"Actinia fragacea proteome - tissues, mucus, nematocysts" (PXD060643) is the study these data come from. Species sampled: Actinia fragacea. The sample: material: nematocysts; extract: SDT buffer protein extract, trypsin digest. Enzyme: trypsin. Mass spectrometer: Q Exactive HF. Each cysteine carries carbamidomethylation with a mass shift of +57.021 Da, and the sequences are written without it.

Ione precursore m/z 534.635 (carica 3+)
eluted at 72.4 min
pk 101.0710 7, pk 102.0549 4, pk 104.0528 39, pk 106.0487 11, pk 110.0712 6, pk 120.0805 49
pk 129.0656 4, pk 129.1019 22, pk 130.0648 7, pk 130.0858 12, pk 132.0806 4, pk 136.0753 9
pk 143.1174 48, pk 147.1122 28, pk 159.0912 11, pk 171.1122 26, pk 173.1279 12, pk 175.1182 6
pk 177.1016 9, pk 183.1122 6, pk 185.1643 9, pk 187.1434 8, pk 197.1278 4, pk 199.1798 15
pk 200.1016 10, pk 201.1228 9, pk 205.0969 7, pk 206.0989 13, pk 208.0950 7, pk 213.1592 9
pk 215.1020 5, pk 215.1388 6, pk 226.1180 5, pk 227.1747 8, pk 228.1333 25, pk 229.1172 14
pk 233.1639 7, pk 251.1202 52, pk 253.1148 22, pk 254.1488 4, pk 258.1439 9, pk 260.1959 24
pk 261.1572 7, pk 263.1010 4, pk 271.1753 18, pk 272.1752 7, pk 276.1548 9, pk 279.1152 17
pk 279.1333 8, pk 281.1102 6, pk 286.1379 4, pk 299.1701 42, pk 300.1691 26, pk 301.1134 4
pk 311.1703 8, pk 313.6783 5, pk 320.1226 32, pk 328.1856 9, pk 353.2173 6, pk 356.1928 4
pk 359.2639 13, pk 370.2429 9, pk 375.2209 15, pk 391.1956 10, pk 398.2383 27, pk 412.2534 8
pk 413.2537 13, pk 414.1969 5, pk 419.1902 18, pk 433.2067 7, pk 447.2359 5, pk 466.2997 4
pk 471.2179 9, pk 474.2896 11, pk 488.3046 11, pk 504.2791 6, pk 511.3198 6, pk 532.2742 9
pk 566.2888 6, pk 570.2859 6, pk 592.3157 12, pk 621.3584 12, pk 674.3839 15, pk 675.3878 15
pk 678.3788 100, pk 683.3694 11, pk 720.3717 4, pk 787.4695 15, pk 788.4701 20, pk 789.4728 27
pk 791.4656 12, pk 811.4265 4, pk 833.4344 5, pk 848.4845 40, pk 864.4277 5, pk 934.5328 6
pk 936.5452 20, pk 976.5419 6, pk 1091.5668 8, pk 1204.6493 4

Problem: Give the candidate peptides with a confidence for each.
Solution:
* VAGAVIDGAGLGFDVLK [0.99]

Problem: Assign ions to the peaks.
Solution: 120.0805 -> immonium F, 129.1019 -> y1-18, 130.0858 -> y1-17, 143.1174 -> a2, 147.1122 -> y1, 171.1122 -> b2, 200.1016 -> int. AGA, 228.1333 -> b3, 260.1959 -> y2, 271.1753 -> a4, 286.1379 -> int. IDG, 299.1701 -> b4, 301.1134 -> int. DGAG, 320.1226 -> int. GFD, 328.1856 -> int. VID, 359.2639 -> y3, 370.2429 -> a5, 398.2383 -> b5, 419.1902 -> int. GFDV, 433.2067 -> int. LGFD, 474.2896 -> y4, 511.3198 -> b6, 621.3584 -> y5, 678.3788 -> y6, 683.3694 -> b8, 791.4656 -> y7, 811.4265 -> b10, 848.4845 -> y8, 976.5419 -> y10, 1091.5668 -> y11, 1204.6493 -> y12

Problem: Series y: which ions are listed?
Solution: y1, y2, y3, y4, y5, y6, y7, y8, y10, y11 and y12.

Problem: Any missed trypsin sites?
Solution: Missed sites: 0.

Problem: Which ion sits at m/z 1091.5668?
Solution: m/z 1091.5668 = y11; the last 11 residues (DGAGLGFDVLK), charge 1+.

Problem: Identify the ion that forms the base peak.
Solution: The signal at m/z 678.3788 is annotated y6: the last 6 residues (GFDVLK), charge 1+.